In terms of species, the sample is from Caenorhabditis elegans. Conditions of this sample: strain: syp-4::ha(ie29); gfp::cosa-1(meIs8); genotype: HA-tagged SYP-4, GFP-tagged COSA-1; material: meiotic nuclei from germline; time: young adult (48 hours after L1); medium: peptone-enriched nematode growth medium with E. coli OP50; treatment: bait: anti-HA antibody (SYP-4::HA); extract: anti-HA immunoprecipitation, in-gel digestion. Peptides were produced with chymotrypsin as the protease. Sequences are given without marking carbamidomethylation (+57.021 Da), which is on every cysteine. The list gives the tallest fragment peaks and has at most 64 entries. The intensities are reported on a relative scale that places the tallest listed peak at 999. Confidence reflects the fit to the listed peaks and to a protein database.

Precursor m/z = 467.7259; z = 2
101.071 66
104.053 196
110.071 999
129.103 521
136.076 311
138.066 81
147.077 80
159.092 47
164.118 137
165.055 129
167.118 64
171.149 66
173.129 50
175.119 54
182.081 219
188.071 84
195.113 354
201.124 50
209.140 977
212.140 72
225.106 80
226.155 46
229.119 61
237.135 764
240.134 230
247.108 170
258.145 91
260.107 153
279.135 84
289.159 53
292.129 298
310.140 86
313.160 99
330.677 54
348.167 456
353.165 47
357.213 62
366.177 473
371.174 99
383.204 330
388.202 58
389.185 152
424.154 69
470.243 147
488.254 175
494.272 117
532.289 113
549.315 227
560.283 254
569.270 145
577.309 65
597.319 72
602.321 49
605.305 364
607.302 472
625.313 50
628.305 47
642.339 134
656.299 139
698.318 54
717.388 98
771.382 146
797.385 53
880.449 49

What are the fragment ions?
- 182.081: y1+ +Y
- 310.140: y2+ +Q
- 569.270: y4+ +KM
- 698.318: y5+ +E
- 797.385: y6+ +V
- 237.135: b2+ +HV
- 366.177: b3+ +E
- 494.272: b4+ +K
- 625.313: b5+ +M
- 313.160: b5++
- 292.129: y2-H2O+
- 424.154: y3-NH3+
- 348.167: b3-H2O+
- 607.302: b5-H2O+
- 209.140: a2+
- 597.319: a5+
- 201.124: internal-VE-CO
- 229.119: internal-VE
- 240.134: internal-EK-H2O
- 258.145: internal-EK
- 260.107: internal-MQ
- 357.213: internal-VEK
- 371.174: internal-EKM-H2O
- 388.202: internal-KMQ
- 389.185: internal-EKM
- 488.254: internal-VEKM
- 101.071: Q immonium
- 104.053: M immonium
- 110.071: H immonium
- 136.076: Y immonium

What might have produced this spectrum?
HVEKMQY (very high)

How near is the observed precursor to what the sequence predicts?
Since the calculated m/z is 467.7262, the error works out to -0.6 ppm.